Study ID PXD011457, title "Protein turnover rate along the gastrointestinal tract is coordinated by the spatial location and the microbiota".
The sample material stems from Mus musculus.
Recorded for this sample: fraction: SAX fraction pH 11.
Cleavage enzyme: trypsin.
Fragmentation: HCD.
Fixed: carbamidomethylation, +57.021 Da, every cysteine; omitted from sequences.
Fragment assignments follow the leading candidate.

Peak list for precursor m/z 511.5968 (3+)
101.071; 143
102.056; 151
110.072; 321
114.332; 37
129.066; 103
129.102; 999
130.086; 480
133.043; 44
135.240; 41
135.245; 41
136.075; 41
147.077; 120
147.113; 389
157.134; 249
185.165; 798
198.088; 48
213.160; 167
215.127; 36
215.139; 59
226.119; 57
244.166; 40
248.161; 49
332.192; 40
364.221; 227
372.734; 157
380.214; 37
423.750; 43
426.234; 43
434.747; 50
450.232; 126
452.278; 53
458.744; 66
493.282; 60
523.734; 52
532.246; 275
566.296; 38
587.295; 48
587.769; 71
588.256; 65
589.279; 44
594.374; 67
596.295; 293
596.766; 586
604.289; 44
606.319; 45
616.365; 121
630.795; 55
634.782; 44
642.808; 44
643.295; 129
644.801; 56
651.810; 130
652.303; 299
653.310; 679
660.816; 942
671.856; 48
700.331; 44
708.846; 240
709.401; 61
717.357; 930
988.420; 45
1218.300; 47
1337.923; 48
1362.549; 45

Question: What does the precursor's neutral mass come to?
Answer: M = (m/z − 1.00728) × 3 = 1531.769 Da.

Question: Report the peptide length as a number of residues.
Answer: A total of 12 residues.

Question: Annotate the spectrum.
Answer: 147.113 y1 | 332.192 y3 | 434.747 y7²⁺ | 596.295 y9²⁺ | 660.816 y10²⁺ | 717.357 y11²⁺ | 213.160 b2 | 129.102 y1-H2O | 130.086 y1-NH3 | 426.234 y7-NH3²⁺ | 587.295 y9-H2O²⁺ | 651.810 y10-H2O²⁺ | 652.303 y10-NH3²⁺ | 708.846 y11-NH3²⁺ | 185.165 a2 | 101.071 imm(Q) | 102.056 imm(E) | 110.072 imm(H) | 133.043 imm(C(cam)) | 136.075 imm(Y)

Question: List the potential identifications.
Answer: VLECYHRRSGQK
Match probability: 99%

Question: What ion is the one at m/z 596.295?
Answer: At m/z 596.295: y9²⁺, corresponding to the last 9 residues (CYHRRSGQK), charge 2+.